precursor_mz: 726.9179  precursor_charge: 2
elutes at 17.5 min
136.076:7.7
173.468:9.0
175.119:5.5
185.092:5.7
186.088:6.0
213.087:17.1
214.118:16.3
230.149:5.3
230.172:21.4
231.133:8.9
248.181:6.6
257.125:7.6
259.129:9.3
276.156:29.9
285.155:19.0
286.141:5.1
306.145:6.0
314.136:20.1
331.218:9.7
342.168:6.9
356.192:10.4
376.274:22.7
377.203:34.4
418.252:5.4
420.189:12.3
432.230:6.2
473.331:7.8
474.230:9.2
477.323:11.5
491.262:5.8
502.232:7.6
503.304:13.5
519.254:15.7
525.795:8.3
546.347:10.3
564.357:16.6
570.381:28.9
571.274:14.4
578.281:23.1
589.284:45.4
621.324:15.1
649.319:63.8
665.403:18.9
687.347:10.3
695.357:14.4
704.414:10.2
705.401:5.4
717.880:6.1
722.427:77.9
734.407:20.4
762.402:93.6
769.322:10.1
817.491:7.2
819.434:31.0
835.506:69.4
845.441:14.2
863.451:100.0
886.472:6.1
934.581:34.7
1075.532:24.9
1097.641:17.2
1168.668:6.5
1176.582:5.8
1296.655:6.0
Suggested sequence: VNAAYVIGTSTK[TMT6plex] - 0.99
Modifications: a TMT 6/10/11-plex tag on K12; Chemical formula: C62[13C]4H110N15[15N]O20; Monoisotopic mass: 1451.8187 Da; Error: +1.8 ppm; Bonds covered: 10 of 11; Source protein: Uncharacterized protein (CHLRE_01g011000v5, A8HP90); Position in protein: 126-137; Species: Chlamydomonas reinhardtii; Residues the ladder does not order: V1-N2
Peaks accounted for:
136.076:7.7 (imm Y)
173.468:9.0 (n/a)
175.119:5.5 (n/a)
185.092:5.7 (n/a)
186.088:6.0 (n/a)
213.087:17.1 (n/a)
214.118:16.3 (b2)
230.149:5.3 (n/a)
230.172:21.4 (cleaved tag)
231.133:8.9 (n/a)
248.181:6.6 (n/a)
257.125:7.6 (NAA internal)
259.129:9.3 (n/a)
276.156:29.9 (n/a)
285.155:19.0 (b3)
286.141:5.1 (n/a)
306.145:6.0 (AAY internal)
314.136:20.1 (n/a)
331.218:9.7 (n/a)
342.168:6.9 (n/a)
356.192:10.4 (b4)
376.274:22.7 (y1)
377.203:34.4 (n/a)
418.252:5.4 (y6 2+)
420.189:12.3 (NAAY internal)
432.230:6.2 (n/a)
473.331:7.8 (n/a)
474.230:9.2 (n/a)
477.323:11.5 (y2)
491.262:5.8 (a5)
502.232:7.6 (b5-NH3)
503.304:13.5 (n/a)
519.254:15.7 (b5)
525.795:8.3 (n/a)
546.347:10.3 (y3-H2O)
564.357:16.6 (y3)
570.381:28.9 (n/a)
571.274:14.4 (n/a)
578.281:23.1 (n/a)
589.284:45.4 (n/a)
621.324:15.1 (n/a)
649.319:63.8 (n/a)
665.403:18.9 (y4)
687.347:10.3 (n/a)
695.357:14.4 (n/a)
704.414:10.2 (y5-H2O)
705.401:5.4 (y5-NH3)
717.880:6.1 (n/a)
722.427:77.9 (y5)
734.407:20.4 (n/a)
762.402:93.6 (n/a)
769.322:10.1 (n/a)
817.491:7.2 (y6-H2O)
819.434:31.0 (n/a)
835.506:69.4 (y6)
845.441:14.2 (n/a)
863.451:100.0 (n/a)
886.472:6.1 (n/a)
934.581:34.7 (y7)
1075.532:24.9 (n/a)
1097.641:17.2 (y8)
1168.668:6.5 (y9)
1176.582:5.8 (n/a)
1296.655:6.0 (n/a)

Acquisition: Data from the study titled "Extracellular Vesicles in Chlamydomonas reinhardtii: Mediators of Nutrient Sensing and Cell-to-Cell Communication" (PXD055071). Sample from Chlamydomonas reinhardtii. Proteins were digested with trypsin. These are HCD spectra acquired on Orbitrap Fusion.